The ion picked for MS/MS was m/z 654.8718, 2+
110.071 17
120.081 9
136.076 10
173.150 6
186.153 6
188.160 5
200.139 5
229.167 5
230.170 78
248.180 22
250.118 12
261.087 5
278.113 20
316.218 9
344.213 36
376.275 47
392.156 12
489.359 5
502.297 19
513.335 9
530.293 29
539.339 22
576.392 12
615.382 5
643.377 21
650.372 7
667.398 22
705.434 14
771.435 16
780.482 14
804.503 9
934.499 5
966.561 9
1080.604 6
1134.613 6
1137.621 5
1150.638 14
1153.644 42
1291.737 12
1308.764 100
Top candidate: NYNLVESLK(tmt), probability 99%
PTMs: a TMT 6/10/11-plex tag on K9; Molecular formula: C56[13C]4H98N13[15N]O18; Monoisotopic mass: 1307.7288 Da; Error: +0.2 ppm; Matched intensity: 37%; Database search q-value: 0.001; Protein: Heparin cofactor 2 (SERPIND1, P05546); Protein positions: 402-410; Species: Homo sapiens; Neutral mass: 1307.729 Da; Order not fixed by the main ion series: N1-Y2
Interpreted peaks: 376.28 is y1+, 489.36 is y2+, 576.39 is y3+, 705.43 is y4+, 804.50 is y5+, 278.11 is b2+, 392.16 is b3+, 344.21 is y4-H2O++, 261.09 is b2-NH3+, 250.12 is a2+, 136.08 is imm(Y), 230.17 is whole tag

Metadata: Species sampled: Homo sapiens. Recorded for this sample: material: esophageal biopsy; multiplexed: Barrett's esophagus, paired adjacent normal and non-Barrett's control biopsies. The proteins had been digested by trypsin. Spectra from Q Exactive HF-X. These are deconvoluted peaks, so an ion of higher charge, the precursor included, can appear at its 1+ m/z.